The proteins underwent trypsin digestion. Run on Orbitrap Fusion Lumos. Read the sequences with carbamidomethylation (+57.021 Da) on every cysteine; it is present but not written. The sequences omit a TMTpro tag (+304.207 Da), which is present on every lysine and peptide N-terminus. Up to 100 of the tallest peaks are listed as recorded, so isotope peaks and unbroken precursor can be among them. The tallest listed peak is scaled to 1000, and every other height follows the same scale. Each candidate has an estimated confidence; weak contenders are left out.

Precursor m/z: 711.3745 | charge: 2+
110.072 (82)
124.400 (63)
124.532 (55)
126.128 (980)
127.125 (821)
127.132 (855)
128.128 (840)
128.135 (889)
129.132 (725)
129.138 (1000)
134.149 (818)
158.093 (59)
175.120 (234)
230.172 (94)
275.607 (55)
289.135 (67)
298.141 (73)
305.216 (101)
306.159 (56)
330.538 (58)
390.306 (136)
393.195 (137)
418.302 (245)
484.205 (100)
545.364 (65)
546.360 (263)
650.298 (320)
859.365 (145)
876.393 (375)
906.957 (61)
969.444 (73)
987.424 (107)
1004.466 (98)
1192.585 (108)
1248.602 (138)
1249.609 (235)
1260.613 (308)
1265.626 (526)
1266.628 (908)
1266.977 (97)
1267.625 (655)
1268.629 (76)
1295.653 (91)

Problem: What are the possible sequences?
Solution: LQPEAGESMR
P(correct): 0.99
Alternative assignments: none

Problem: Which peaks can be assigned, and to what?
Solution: 126.128 reporter, 127.125 reporter, 127.132 reporter, 128.128 reporter, 128.135 reporter, 129.132 reporter, 129.138 reporter, 134.149 reporter, 158.093 y1-NH3, 175.120 y1, 289.135 y2-NH3, 298.141 int. PEA, 305.216 cleaved tag, 306.159 y2, 390.306 a1, 393.195 y3, 418.302 b1, 484.205 int. PEAGE, 546.360 b2, 650.298 y6, 859.365 y8-NH3, 876.393 y8, 987.424 y9-NH3

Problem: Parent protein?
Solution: Cyclin-dependent kinase 14 (Cdk14, O35495), residues 443 to 452.

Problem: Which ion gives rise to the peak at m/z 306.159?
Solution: The peak at m/z 306.159 is the ion y2, which here means the last 2 residues (MR), charge 1+.